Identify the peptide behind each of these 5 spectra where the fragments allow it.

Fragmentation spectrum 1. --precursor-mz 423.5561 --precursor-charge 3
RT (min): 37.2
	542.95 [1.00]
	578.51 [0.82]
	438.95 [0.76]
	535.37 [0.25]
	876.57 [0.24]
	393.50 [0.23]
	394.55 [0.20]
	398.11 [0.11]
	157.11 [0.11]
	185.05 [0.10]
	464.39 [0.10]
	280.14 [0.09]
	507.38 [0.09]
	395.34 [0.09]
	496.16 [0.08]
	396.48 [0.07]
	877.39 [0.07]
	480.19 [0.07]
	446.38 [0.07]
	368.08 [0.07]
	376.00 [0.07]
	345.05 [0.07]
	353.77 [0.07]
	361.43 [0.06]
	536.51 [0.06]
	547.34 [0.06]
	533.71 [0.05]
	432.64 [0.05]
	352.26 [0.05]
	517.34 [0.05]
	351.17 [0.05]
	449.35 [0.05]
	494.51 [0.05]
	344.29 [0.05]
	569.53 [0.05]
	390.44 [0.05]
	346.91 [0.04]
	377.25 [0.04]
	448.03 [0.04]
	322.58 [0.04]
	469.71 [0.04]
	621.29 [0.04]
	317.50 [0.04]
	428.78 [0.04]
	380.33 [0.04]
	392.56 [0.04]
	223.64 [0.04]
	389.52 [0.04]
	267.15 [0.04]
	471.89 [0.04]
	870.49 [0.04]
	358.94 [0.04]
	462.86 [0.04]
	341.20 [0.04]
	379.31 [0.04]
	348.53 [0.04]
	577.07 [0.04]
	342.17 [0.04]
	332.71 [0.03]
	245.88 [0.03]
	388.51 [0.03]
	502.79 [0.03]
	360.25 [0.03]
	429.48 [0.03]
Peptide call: none found

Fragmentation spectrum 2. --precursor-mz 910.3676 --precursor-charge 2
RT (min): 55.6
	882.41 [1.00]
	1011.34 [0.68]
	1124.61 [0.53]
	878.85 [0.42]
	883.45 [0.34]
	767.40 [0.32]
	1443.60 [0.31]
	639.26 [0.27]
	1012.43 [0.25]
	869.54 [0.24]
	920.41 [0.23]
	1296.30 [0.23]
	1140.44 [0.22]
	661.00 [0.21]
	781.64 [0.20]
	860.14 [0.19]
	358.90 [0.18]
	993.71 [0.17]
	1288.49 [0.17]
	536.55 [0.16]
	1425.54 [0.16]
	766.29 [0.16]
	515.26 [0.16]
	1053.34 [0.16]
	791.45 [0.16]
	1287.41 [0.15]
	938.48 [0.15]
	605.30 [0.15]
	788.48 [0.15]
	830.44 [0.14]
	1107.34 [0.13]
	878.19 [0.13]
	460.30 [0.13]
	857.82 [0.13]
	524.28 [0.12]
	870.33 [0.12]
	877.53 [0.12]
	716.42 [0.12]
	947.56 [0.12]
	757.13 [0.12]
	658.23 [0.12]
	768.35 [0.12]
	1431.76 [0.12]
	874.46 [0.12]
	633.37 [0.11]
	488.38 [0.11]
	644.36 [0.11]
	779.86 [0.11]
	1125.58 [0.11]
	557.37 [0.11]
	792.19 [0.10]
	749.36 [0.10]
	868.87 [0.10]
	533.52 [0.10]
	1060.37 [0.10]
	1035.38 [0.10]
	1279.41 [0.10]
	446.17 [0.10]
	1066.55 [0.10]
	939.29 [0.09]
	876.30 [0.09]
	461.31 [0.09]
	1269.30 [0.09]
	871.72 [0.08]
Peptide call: WSDGSYLEDQDM[+15.9949]W[+15.9949]R (75%)
Labelled peaks: 524.28 y3, 639.26 y4, 767.40 y5, 882.41 y6, 1011.34 y7, 1124.61 y8, 1287.41 y9, 644.36 y9++, 1431.76 y11, 716.42 y11++, 446.17 b4, 938.48 b8, 1053.34 b9, 1443.60 b12, 749.36 y5-H2O, 515.26 b5-H2O, 791.45 b7-H2O, 920.41 b8-H2O, 1035.38 b9-H2O, 1279.41 b11-NH3, 1425.54 b12-H2O, 768.35 y5 13C, 883.45 y6 13C, 939.29 b8 13C, 1012.43 y7 13C, 1125.58 y8 13C

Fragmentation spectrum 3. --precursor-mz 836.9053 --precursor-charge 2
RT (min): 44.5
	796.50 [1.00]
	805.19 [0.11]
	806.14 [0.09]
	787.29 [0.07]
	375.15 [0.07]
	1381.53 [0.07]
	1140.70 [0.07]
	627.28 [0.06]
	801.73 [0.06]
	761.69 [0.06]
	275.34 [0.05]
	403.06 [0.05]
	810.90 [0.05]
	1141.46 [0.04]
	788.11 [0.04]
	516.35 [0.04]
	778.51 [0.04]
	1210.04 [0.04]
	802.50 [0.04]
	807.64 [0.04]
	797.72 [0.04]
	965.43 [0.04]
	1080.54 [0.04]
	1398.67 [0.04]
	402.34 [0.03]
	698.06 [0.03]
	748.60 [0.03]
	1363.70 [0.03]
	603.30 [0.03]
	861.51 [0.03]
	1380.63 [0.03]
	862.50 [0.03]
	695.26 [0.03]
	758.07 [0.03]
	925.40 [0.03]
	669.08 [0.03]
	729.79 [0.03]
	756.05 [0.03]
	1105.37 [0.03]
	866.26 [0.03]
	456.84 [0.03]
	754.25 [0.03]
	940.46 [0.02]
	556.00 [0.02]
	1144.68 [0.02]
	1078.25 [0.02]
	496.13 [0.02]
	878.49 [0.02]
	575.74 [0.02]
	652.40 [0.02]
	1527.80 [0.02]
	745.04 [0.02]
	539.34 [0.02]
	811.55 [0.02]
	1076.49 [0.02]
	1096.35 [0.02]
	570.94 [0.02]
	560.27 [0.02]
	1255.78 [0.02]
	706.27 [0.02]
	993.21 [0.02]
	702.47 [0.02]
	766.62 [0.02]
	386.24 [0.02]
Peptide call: QSGFLSQM[+15.9949]W[+31.9898]IGDKK (90%)
Monoisotopic mass: 1671.7927 Da
Source protein: Beta-galactosidase (lacZ, P00722)
Order taken from the database: Q1-L5, S6-Q7, I10-D12
Labelled peaks: 275.34 y2, 560.27 y5, 778.51 y6, 925.40 y7, 1140.70 y9, 570.94 y9++, 748.60 b7, 1398.67 b12, 1527.80 y13-NH3, 402.34 b4-H2O, 516.35 b5-NH3, 603.30 b6-NH3, 878.49 b8-NH3, 1380.63 b12-H2O, 1381.53 b12-NH3

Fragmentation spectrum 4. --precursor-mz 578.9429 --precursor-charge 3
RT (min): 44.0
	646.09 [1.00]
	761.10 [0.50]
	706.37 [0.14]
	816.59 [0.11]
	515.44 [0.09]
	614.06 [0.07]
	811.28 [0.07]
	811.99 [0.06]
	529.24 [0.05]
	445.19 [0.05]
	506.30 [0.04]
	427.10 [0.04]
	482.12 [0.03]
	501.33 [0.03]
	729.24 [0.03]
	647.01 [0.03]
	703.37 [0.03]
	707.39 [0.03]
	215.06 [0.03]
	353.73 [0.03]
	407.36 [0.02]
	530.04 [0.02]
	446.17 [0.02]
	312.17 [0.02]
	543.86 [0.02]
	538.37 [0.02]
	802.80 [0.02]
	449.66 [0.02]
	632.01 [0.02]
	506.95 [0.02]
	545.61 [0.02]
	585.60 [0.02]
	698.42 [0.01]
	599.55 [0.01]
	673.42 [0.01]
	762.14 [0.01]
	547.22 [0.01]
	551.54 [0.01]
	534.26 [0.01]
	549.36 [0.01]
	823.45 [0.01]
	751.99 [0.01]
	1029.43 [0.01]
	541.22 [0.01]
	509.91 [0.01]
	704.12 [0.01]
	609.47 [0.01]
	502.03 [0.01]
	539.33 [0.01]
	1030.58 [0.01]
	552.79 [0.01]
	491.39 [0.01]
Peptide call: LTDDPRW[+31.9898]LPAM[+15.9949]SER (85%)
Monoisotopic mass: 1733.8043 Da
Source protein: Beta-galactosidase (lacZ, P00722)
Order taken from the database: P5-L8, P9-R14
Labelled peaks: 706.37 y6, 353.73 y6++, 646.09 y10++, 703.37 y11++, 761.10 y12++, 811.28 y13++, 215.06 b2, 445.19 b4, 515.44 b8++, 427.10 b4-H2O, 506.30 b8-H2O++, 446.17 b4 13C, 707.39 y6 13C

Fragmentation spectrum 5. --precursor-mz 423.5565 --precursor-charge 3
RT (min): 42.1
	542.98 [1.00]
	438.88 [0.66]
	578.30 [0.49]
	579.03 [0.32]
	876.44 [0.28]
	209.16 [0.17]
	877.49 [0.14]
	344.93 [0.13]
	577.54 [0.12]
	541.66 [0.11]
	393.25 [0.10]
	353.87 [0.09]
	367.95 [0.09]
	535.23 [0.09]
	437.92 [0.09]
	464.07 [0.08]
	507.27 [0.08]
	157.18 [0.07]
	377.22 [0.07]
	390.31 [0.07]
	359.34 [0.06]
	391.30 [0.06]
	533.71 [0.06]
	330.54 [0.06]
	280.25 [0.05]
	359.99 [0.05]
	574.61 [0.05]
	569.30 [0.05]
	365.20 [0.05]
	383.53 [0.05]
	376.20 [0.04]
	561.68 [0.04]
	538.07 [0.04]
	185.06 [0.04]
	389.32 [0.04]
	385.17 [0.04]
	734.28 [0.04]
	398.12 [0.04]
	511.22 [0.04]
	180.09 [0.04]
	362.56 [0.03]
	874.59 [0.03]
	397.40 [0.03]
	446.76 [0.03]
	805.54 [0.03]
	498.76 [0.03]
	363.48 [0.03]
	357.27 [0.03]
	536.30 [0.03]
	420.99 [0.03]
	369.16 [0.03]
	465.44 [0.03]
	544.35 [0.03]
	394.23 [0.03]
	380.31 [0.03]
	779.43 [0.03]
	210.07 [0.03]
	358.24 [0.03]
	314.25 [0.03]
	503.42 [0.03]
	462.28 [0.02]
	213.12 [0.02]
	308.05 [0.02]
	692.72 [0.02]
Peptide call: LAAHPPFASW[+15.9949]R (75%)
Labelled peaks: 377.22 y2, 464.07 y3, 535.23 y4, 779.43 y6, 390.31 y6++, 876.44 y7, 438.88 y7++, 507.27 y8++, 542.98 y9++, 578.30 y10++, 185.06 b2, 393.25 b4, 367.95 b7++, 805.54 b8, 446.76 b9++, 437.92 b9-H2O++, 536.30 y4 13C, 877.49 y7 13C

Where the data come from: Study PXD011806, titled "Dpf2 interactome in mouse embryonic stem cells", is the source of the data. Source species: Mus musculus. Sample conditions: strain: E14; material: embryonic stem cells; extract: formaldehyde cross-linked FLAG affinity purification eluate, all gel bands. The proteins were cleaved with trypsin. The peptide ions were fragmented by CID; the mass spectrometer was LTQ Orbitrap Velos. The fragment scans are low resolution (about ±0.5 m/z).